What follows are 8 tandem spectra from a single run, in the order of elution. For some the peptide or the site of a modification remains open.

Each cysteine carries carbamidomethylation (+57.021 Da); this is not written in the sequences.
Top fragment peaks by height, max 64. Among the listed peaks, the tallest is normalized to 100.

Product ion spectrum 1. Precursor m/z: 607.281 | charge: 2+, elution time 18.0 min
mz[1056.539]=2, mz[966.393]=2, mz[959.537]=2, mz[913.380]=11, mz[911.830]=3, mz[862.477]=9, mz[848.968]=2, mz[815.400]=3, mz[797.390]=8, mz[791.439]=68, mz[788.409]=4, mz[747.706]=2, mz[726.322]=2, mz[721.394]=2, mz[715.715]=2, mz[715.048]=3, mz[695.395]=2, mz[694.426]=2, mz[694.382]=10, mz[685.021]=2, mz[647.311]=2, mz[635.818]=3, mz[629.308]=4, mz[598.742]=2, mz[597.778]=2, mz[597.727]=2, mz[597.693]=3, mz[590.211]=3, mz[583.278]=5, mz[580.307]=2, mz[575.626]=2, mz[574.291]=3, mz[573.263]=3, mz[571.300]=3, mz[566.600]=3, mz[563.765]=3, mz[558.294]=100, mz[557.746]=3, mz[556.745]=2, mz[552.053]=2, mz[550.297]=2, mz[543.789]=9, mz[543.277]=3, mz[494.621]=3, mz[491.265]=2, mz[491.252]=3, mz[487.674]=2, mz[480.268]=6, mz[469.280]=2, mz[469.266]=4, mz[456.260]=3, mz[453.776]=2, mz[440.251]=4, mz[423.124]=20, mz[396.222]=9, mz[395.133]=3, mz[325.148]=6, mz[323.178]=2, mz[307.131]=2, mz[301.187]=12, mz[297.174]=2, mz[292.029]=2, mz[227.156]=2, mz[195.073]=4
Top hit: SS(+79.97)PAPPQPAPGK
Reliability: 90%
Other contenders: S(+79.97)SPAPPQPAPGK 10%
Calculated mass: 1212.5540 Da; Intensity explained: 66%
Annotated peaks under the best match:
* 301.187 = y3
* 325.148 = b4-H3PO4
* 395.133 = a4
* 396.222 = y8^2
* 423.124 = b4
* 469.280 = y5
* 480.268 = y10^2
* 558.294 = prec-H3PO4^2
* 563.765 = y11^2
* 580.307 = y6-NH3
* 647.311 = b7-H3PO4
* 694.382 = y7
* 791.439 = y8
* 815.400 = b9-H3PO4
* 862.477 = y9
* 913.380 = b9
* 959.537 = y10

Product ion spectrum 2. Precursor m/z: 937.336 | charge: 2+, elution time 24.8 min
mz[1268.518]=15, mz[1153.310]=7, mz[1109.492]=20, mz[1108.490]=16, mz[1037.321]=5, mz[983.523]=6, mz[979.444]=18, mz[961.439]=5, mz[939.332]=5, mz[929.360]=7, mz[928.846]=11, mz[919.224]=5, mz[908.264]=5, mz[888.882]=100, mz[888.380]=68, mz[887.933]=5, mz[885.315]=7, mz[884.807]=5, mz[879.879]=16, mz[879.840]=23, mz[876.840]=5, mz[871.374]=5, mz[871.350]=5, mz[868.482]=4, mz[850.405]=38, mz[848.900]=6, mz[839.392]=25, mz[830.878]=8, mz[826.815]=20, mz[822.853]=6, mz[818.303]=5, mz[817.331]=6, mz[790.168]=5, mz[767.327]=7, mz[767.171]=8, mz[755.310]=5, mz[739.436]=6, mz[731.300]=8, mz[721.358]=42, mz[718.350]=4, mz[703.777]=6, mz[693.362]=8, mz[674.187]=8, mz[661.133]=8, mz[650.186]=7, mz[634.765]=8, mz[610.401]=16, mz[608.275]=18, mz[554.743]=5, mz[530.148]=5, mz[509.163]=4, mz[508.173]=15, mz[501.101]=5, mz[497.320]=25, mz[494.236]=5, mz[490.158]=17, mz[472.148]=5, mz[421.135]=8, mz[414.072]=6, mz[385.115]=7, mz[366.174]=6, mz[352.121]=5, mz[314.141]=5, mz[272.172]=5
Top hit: IDHQNIEEECSS(+79.97)MDS
Reliability: 60%
Other contenders: IDHQNIEEECSSMDS(+79.97) 30%; IDHQNIEEECS(+79.97)SMDS 10%
Annotated peaks under the best match:
* 352.121 = y3
* 366.174 = b3
* 414.072 = internal S(+79.97)MD
* 421.135 = y4-H3PO4
* 494.236 = b4
* 501.101 = y4-H2O
* 508.173 = y5-H3PO4
* 554.743 = b9^2
* 608.275 = b5
* 634.765 = b10^2
* 693.362 = a6
* 721.358 = b6
* 818.303 = b13-H2O^2
* 850.405 = b7
* 884.807 = b14^2
* 885.315 = b14^2 M+1
* 961.439 = b8-H2O
* 979.444 = b8
* 1108.490 = b9
* 1109.492 = b9 M+1
* 1153.310 = y9
* 1268.518 = b10

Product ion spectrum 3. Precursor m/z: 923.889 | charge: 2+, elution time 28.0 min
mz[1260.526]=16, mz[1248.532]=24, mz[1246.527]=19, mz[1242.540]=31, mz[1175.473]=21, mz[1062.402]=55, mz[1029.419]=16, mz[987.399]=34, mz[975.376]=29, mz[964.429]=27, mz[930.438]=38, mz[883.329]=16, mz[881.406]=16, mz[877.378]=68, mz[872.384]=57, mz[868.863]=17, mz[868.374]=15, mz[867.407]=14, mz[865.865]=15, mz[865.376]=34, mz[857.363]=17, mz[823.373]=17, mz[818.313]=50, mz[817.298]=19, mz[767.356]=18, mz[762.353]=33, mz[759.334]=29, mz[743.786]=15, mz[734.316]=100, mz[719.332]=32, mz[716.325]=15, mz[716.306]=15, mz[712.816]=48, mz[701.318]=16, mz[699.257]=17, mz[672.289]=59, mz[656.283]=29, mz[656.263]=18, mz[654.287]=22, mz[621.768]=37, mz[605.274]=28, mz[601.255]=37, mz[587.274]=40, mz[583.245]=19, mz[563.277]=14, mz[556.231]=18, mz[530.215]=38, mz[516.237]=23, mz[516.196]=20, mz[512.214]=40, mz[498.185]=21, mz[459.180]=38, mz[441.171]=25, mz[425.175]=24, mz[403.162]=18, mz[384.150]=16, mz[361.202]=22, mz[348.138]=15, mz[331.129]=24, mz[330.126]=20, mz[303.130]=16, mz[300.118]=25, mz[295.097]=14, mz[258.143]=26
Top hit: DSGAAGAAALSSASS(+79.97)ETGTR
Reliability: 45%
Other contenders: DSGAAGAAALSSAS(+79.97)SETGTR 35%; other 20%
Annotated peaks under the best match:
* 303.130 = a4
* 331.129 = b4
* 384.150 = b5-H2O
* 441.171 = b6-H2O
* 459.180 = b6
* 512.214 = b7-H2O
* 530.215 = b7
* 563.277 = y5
* 583.245 = b8-H2O
* 601.255 = b8
* 654.287 = b9-H2O
* 672.289 = b9
* 719.332 = y7-H3PO4
* 767.356 = b10-H2O
* 817.298 = y7
* 857.363 = y19-H2O^2
* 877.378 = y9-H3PO4
* 964.429 = y10-H3PO4
* 975.376 = y9
* 1062.402 = y10
* 1175.473 = y11
* 1246.527 = y12

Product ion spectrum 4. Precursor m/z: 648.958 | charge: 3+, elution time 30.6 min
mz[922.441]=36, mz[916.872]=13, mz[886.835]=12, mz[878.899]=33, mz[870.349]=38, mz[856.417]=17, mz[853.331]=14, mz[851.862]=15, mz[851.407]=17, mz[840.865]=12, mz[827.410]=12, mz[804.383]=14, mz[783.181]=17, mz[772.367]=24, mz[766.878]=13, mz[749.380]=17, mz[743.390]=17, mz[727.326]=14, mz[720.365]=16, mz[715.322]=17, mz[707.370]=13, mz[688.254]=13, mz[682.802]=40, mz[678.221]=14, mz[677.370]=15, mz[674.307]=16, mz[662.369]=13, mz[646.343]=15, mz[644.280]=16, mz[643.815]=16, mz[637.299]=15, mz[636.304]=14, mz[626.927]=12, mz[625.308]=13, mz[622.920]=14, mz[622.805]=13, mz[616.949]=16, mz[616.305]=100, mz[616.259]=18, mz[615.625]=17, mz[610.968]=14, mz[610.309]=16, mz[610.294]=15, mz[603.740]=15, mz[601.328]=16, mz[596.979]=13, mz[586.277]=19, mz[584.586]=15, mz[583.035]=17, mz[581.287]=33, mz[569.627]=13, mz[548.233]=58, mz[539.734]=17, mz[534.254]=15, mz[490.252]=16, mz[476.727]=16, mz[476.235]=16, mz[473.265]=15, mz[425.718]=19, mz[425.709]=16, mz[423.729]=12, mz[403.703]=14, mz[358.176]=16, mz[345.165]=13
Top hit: GMGVHVPATPQGS(+79.97)PMKDR
Reliability: 35%
Other contenders: other 65%
Annotated peaks:
* 345.165 = b4
* 358.176 = y6-H3PO4^2
* 425.718 = b9^2
* 548.233 = y9^2
* 581.287 = b6
* 586.277 = y16^3
* 616.305 = prec-H3PO4^3
* 646.343 = y5
* 682.802 = y12^2
* 749.380 = b8
* 772.367 = y7-H3PO4
* 853.331 = y7-NH3
* 870.349 = y7
* 878.899 = y16^2

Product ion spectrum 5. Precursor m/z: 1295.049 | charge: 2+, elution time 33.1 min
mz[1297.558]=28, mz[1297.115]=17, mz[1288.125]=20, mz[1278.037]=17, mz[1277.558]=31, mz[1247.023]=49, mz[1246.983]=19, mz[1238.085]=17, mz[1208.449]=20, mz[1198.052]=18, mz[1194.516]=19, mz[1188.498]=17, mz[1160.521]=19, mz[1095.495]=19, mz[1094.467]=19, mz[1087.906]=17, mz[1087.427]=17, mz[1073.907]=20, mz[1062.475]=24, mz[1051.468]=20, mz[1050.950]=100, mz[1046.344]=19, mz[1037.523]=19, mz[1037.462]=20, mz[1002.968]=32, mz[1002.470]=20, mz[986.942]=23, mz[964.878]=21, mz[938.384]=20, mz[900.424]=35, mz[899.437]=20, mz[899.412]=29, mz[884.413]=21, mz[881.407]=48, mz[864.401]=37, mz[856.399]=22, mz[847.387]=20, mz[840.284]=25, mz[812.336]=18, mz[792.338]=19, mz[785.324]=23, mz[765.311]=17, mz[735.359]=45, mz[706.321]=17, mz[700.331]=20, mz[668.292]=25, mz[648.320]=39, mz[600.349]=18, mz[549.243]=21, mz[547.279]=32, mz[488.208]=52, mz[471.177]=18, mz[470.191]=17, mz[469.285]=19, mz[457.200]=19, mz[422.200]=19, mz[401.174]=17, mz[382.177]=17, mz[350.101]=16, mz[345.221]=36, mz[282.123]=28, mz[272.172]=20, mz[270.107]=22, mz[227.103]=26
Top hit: SANQSPQSVGSSGVDS(+79.97)GVESTSDGLR picked at isotope +1
Reliability: 75%
Other contenders: SANQSPQSVGS(+79.97)SGVDSGVESTSDGLR picked at isotope +1 10%; SANQSPQSVGSS(+79.97)GVDSGVESTSDGLR picked at isotope +1 5%
Annotated peaks under the best match:
* 345.221 = y3
* 401.174 = b4
* 470.191 = b5-H2O
* 471.177 = b5-NH3
* 488.208 = b5
* 547.279 = y5
* 648.320 = y6
* 735.359 = y7
* 864.401 = y8
* 881.407 = b9-H2O
* 899.412 = b9
* 938.384 = y19^2
* 1002.470 = y10-H2O
* 1050.950 = y21^2
* 1094.467 = y22^2

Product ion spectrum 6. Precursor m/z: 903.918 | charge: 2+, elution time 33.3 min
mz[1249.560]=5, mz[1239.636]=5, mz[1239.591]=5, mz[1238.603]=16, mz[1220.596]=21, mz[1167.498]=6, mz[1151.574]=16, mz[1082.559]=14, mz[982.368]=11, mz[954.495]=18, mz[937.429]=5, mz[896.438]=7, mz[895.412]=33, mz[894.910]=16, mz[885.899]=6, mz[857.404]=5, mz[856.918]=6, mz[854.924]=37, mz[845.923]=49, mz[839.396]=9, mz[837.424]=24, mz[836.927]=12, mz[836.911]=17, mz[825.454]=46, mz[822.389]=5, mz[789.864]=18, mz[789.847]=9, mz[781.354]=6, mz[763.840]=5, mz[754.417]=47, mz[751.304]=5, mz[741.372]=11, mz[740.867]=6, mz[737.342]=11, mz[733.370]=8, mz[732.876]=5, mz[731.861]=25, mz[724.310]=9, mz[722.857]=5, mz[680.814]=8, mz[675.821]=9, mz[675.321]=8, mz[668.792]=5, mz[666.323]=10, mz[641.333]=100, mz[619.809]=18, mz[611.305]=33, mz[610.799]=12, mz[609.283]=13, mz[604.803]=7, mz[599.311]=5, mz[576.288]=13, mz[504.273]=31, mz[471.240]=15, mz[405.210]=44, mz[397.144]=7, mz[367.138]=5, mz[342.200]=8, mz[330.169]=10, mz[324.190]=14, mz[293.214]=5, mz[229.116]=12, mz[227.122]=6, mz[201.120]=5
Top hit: EVLESS(+79.97)QEALHVTER
Reliability: 99%
Calculated mass: 1805.8197 Da; Intensity explained: 59%
Annotated peaks:
* 201.120 = a2
* 229.116 = b2
* 324.190 = b3-H2O
* 342.200 = b3
* 405.210 = y3
* 471.240 = b4
* 504.273 = y4
* 576.288 = y10-H3PO4^2
* 619.809 = y11-H3PO4^2
* 641.333 = y5
* 668.792 = y11^2
* 724.310 = y12-H2O^2
* 740.867 = y13-H3PO4^2
* 754.417 = y6
* 781.354 = y13-NH3^2
* 789.864 = y13^2
* 825.454 = y7
* 839.396 = y14^2
* 854.924 = prec-H3PO4^2
* 894.910 = prec-H2O^2
* 895.412 = prec-NH3^2
* 954.495 = y8
* 982.368 = b8
* 1082.559 = y9
* 1151.574 = y10-H3PO4
* 1238.603 = y11-H3PO4
* 1249.560 = y10

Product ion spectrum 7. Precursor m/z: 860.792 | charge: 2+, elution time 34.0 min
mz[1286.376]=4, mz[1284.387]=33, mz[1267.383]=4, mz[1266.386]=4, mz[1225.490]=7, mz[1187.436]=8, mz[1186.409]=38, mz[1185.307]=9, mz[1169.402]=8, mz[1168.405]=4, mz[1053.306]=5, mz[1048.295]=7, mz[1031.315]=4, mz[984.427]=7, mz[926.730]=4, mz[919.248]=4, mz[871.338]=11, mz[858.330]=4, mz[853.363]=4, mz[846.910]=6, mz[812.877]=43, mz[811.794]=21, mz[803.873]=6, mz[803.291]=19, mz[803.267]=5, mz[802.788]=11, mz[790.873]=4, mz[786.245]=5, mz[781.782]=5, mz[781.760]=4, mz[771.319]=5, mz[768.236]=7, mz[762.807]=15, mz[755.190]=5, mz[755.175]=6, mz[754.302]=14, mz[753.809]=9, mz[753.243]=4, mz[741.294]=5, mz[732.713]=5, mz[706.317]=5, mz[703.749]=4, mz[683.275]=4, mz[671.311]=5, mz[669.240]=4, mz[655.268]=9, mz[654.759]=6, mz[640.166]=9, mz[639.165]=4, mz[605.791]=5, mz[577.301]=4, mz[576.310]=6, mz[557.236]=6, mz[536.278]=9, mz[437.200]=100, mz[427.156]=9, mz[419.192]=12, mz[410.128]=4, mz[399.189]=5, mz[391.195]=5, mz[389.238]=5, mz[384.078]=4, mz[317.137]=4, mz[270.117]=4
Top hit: GGQS(+79.97)DDDEDEGVPASY
Reliability: 90%
Calculated mass: 1719.5785 Da; Intensity explained: 43%
Annotated peaks:
* 419.192 = y4-H2O
* 427.156 = b5-H3PO4
* 437.200 = y4
* 536.278 = y5
* 640.166 = b6
* 755.190 = b7
* 786.245 = b8-H3PO4
* 811.794 = prec-H3PO4^2
* 1185.307 = b11
* 1186.409 = b12-H3PO4
* 1266.386 = b12-H2O
* 1267.383 = b12-NH3
* 1284.387 = b12

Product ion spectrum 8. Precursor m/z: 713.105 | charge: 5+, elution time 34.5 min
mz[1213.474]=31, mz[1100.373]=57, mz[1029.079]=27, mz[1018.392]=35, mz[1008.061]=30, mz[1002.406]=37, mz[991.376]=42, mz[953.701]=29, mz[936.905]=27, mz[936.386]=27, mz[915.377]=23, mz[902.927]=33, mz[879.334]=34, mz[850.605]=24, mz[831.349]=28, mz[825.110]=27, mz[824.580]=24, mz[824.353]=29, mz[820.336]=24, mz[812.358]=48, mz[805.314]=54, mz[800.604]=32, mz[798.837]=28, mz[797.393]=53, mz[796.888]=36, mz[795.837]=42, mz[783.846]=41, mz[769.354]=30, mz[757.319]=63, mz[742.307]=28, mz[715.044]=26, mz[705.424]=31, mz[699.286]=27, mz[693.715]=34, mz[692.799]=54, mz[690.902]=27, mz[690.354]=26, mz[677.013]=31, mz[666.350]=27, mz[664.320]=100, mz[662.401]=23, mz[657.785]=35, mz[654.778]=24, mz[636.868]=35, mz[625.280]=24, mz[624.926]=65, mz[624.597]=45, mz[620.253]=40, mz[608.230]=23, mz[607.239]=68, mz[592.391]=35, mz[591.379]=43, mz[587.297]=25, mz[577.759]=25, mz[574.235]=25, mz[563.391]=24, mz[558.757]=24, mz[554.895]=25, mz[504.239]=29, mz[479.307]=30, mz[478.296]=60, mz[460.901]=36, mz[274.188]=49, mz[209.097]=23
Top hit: PAVPLLNS(+79.97)NNEKMSDPNM(+15.99)EANSHYGHNDDVR
Reliability: 55%
Other contenders: PAVPLLNSNNEKMS(+79.97)DPNM(+15.99)EANSHYGHNDDVR 30%; other 15%
Annotated peaks under the best match:
* 274.188 = y2
* 478.296 = b5
* 504.239 = y4
* 563.391 = a6
* 591.379 = b6
* 624.597 = y16^3
* 624.926 = y16^3 M+1
* 692.799 = y12^2
* 705.424 = b7
* 757.319 = y13^2
* 796.888 = b15-H3PO4^2
* 797.393 = b15-H3PO4^2 M+1
* 812.358 = y7
* 879.334 = y15-NH3^2
* 936.386 = y16^2

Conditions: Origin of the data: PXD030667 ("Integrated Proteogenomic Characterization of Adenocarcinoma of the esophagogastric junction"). Taxon: Homo sapiens. Proteins were cut into peptides with trypsin. Acquisition instrument: autoflex.